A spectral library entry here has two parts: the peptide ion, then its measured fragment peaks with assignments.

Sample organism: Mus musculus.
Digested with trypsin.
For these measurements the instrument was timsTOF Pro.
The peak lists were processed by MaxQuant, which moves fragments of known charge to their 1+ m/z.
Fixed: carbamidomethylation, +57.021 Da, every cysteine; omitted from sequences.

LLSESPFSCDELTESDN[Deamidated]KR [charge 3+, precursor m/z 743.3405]
219.110	3	?
268.088	4	?
286.096	3	?
303.210	18	y2+
304.112	6	int SES
399.181	5	?
417.199	3	int LSES
418.240	12	y3+
520.240	4	?
523.252	5	?
548.228	4	?
578.286	3	?
596.928	3	?
607.220	11	int PFSCD
620.297	32	y5+
654.290	4	?
662.280	3	?
685.348	3	?
687.848	3	?
690.307	3	?
711.308	6	?
736.266	4	int PFSCDE
737.255	3	?
737.338	3	precursor-H2O+++
749.342	15	y6+
751.329	3	?
763.380	4	?
801.345	6	y13++
801.865	5	?
839.381	5	?
850.383	69	y7+
850.869	11	?
871.909	3	?
940.433	9	?
949.907	8	?
964.483	5	?
965.474	5	?
983.886	4	?
1014.497	3	?
1020.454	4	?
1053.515	4	?
1056.458	3	?
1092.509	8	y9+
1154.567	9	?
1208.550	3	?
1367.580	8	y11+
1368.600	4	?
1454.618	9	y12+
1456.746	5	?
1542.773	19	?
1673.804	15	?
1680.718	19	y14-H2O+
1697.717	38	?
1760.838	39	?
1768.760	7	y15-NH3+
1785.761	77	y15+
1914.812	11	y16+
1923.909	30	?
1984.826	13	y17-NH3+
2001.841	100	y17+
2007.928	13	?
2024.952	10	?
2114.922	21	y18+
2162.055	3	?
Confidence in the match: confident